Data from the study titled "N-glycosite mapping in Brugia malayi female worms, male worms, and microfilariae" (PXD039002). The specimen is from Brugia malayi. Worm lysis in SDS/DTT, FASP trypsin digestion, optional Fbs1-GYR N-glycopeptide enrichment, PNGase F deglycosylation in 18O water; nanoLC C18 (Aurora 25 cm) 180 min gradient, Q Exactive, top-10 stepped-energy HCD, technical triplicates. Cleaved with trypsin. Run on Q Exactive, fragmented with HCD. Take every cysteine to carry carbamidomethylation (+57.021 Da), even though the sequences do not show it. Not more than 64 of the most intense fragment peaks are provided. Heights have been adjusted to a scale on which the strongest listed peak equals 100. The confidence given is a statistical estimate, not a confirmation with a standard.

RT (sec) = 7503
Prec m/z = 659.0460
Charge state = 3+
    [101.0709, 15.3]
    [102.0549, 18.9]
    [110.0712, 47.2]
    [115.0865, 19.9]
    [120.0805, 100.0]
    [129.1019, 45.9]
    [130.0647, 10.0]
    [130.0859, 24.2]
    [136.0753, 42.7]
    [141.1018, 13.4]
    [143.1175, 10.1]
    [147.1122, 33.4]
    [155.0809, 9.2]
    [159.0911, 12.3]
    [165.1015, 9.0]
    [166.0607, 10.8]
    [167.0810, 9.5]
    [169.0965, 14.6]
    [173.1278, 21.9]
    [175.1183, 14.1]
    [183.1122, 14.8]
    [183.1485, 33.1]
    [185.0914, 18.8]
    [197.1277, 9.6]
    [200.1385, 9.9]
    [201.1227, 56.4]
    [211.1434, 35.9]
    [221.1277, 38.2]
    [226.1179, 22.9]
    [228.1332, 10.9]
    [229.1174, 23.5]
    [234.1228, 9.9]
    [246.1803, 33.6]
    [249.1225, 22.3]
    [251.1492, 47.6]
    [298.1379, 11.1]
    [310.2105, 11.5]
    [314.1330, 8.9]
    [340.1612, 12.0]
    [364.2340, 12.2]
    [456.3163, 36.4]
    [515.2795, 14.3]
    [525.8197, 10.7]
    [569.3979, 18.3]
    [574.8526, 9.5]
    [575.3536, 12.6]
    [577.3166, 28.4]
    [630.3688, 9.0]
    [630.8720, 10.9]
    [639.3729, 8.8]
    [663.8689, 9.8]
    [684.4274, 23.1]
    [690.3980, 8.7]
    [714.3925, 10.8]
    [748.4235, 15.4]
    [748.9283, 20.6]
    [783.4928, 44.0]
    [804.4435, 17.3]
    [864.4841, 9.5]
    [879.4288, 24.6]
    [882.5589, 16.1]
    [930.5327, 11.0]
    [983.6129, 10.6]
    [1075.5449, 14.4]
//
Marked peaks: 101.0709 = Imm-Q, 110.0712 = Imm-H, 129.1019 = y1-18, 130.0859 = y1-17, 147.1122 = y1, 246.1803 = y2, 251.1492 = b2, 310.2105 = int(PLV), 364.2340 = b3, 456.3163 = y4, 569.3979 = y5, 684.4274 = y6, 783.4928 = y7, 879.4288 = b8, 882.5589 = y8, 983.6129 = y9, 1075.5449 = b10-18
Suggested sequence: LHINQASDLTVVDLPLVK (prob. 99%)
Formula: C89H151N23O27 | Theoretical neutral mass: 1974.1150 Da | Precursor mass error: +0.6 ppm | Intensity explained: 35% | Bonds covered: 11 of 17 | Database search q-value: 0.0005 | Protein match: Adenosine 5'-monophosphoramidase HINT3 (bma-hint-3, A0A0I9N5X2) | Position in protein: 48-65 | Measured neutral mass: 1974.116 Da